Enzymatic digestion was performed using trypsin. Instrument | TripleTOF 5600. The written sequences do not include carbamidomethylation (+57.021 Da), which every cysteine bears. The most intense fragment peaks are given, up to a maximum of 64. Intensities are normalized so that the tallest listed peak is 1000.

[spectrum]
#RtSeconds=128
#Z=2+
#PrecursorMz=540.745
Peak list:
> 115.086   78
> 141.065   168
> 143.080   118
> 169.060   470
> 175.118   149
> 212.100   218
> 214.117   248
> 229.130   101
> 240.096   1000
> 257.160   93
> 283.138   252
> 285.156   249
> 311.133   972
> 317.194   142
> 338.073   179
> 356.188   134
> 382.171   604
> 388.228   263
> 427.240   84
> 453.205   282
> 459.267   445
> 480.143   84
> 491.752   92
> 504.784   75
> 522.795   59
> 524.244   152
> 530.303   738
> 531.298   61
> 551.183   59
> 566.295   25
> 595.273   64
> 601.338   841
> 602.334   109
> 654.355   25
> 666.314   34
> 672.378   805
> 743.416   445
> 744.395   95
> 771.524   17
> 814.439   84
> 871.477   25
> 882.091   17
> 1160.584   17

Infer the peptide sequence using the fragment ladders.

A precursor at m/z 540.745 with charge 2+ means a neutral mass of 1079.475 Da.

y-ion ladder, read starting at the C-terminus, from H2O plus a proton (19.018):
y1 175.118: +156.100 = R
y3 317.194: +142.076 = perhaps A + A
y4 388.228: +71.034 = A
y5 459.267: +71.039 = A
y6 530.303: +71.036 = A
y7 601.338: +71.035 = A
y8 672.378: +71.040 = A
y9 743.416: +71.038 = A
y10 814.439: +71.023 = A
y11 871.477: +57.038 = G
Between the last y ion and the whole peptide (MH+): 209.01 = S(+79.97) with the terminal +42.01

b series, read from the N-terminus, beginning at a proton (1.007):
b(n) 338.073: +337.066 = a stretch that the mass alone does not identify
b(n) 480.143: +142.070 = perhaps A + A
b(n) 551.183: +71.040 = A

Putting the steps together: (+42.01)-S(+79.97)GAAAAAAA{142.076}R. This is not a full sequence.

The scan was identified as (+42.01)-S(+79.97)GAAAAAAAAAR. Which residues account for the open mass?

AA weighs 142.074, for the gap of 142.076.
The peptide's calculated mass is 1079.476 Da.

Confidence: confident
Fragment matches: 240.10: b3-H3PO4; 311.13: b4-H3PO4; 601.34: y7; 672.38: y8; 530.30: y6; 382.17: b5-H3PO4; 169.06: b2-H3PO4; 743.42: y9; 459.27: y5; 453.21: b6-H3PO4; 388.23: y4; 285.16: internal-AAAA; 214.12: internal-AAA; 338.07: b3; 524.24: b7-H3PO4; 175.12: y1; 317.19: y3; 143.08: internal-AA; 229.13: y2-NH3; 491.75: prec-H3PO4²⁺; 480.14: b5; 814.44: y10; 115.09: internal-AA-CO; 595.27: b8-H3PO4; 551.18: b6; 666.31: b9-H3PO4; 871.48: y11